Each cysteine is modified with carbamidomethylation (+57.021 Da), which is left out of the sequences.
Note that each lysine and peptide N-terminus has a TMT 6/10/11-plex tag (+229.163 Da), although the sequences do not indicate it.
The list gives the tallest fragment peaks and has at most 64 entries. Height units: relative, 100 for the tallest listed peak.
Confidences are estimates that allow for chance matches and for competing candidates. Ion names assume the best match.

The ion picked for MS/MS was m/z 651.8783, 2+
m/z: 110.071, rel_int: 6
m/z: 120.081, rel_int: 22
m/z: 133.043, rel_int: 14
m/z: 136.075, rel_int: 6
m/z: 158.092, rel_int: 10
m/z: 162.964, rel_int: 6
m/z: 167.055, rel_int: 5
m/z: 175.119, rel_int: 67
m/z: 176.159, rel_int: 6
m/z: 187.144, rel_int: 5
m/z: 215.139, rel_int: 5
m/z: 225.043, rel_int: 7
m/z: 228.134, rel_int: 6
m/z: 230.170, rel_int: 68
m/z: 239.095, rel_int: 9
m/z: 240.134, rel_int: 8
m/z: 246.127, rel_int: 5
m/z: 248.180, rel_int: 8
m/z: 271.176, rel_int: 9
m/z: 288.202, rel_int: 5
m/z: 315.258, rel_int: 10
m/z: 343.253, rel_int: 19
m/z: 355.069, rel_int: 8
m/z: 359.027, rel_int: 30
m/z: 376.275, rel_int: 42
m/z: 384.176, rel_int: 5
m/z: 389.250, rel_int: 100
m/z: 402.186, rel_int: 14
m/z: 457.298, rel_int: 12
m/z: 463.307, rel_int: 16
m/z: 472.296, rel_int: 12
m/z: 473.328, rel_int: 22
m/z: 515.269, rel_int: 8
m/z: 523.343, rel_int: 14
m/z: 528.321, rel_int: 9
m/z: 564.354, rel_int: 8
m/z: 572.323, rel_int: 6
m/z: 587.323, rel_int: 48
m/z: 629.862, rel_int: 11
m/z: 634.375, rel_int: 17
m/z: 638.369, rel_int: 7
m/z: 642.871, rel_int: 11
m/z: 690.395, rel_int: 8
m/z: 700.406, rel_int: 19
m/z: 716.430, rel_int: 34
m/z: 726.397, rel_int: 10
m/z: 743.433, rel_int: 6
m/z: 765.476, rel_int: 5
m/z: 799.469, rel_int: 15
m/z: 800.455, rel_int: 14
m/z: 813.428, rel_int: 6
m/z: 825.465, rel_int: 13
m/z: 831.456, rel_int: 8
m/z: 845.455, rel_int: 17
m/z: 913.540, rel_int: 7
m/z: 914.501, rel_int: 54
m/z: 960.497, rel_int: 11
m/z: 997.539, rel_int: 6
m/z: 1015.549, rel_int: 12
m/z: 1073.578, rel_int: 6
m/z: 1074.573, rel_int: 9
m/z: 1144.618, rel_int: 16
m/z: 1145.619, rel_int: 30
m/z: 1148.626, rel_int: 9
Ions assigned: y1 +R = 175.119 | y2 +L = 288.202 | y3 +T = 389.250 | y6 +LVD = 716.430 | y7 +D = 831.456 | y8 +E = 960.497 | b1 +L = 343.253 | b2 +E = 472.296 | b3 +D = 587.323 | b4 +L = 700.406 | b5 +V = 799.469 | b6 +D = 914.501 | b7 +T = 1015.549 | y1-NH3 = 158.092 | y2-NH3 = 271.176 | b7-H2O = 997.539 | a1 = 315.258 | p-H2O^2 = 642.871 | int TL-CO = 187.144 | int TL = 215.139 | whole tag = 230.170
Leading candidate: LEDLVDTLR
Confidence in the match: 0.99
Modified residues: only the fixed ones; Molecular formula: C54[13C]4H100N13[15N]O19; Calculated mass: 1301.7394 Da; Mass error: +2.1 ppm; Backbone bonds with an ion: 8 of 8; Precursor neutral mass: 1301.742 Da

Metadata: The sample analysed here came from Oceanidesulfovibrio marinus. Sample conditions: run type: fraction series; strain: CS1; material: cells. Digested with trypsin. Spectra were acquired by HCD fragmentation; the instrument was Q Exactive Plus.